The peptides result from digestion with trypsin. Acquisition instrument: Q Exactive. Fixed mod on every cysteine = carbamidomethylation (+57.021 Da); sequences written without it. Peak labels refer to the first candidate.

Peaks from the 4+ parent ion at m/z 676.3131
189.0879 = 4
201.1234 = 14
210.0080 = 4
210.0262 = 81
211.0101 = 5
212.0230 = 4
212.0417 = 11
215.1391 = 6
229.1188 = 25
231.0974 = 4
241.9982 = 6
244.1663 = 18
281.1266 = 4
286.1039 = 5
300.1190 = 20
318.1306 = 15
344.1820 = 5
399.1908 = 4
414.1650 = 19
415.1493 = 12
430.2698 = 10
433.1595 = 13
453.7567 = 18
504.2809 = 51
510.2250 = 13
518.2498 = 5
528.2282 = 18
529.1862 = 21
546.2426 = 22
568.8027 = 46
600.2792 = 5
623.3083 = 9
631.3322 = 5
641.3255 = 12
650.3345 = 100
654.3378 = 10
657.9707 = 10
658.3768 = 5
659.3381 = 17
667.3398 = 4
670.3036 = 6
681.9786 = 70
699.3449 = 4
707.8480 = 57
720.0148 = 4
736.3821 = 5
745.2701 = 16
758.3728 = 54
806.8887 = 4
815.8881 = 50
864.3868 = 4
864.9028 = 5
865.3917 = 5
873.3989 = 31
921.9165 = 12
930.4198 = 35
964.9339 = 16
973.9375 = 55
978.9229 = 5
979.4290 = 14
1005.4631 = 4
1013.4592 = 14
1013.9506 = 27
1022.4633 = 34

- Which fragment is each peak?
  y8^2 453.76
y9^2 504.28
y10^2 568.80
y11^2 650.33
y12^2 707.85
y13^2 758.37
y14^2 815.89
y15^2 873.40
y16^2 930.42
y17^2 973.94
y18^2 1022.46
y18^3 681.98
b2 229.12
b5 546.24
y15-H2O^2 864.39
y16-NH3^2 921.92
y17-H2O^2 964.93
y18-H2O^2 1013.46
y18-NH3^2 1013.95
b4-H2O 399.19
b5-H2O 528.23
a2 201.12
a5 518.25
int(ST) 189.09
int(TE) 231.10
int(STE-H2O) 300.12
int(STE) 318.13
int(TEL) 344.18
int(PSND) 414.17
int(DSTE) 433.16

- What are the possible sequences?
  LDSTELPSNDDTDYETGNLGHRPR [very high, 99%]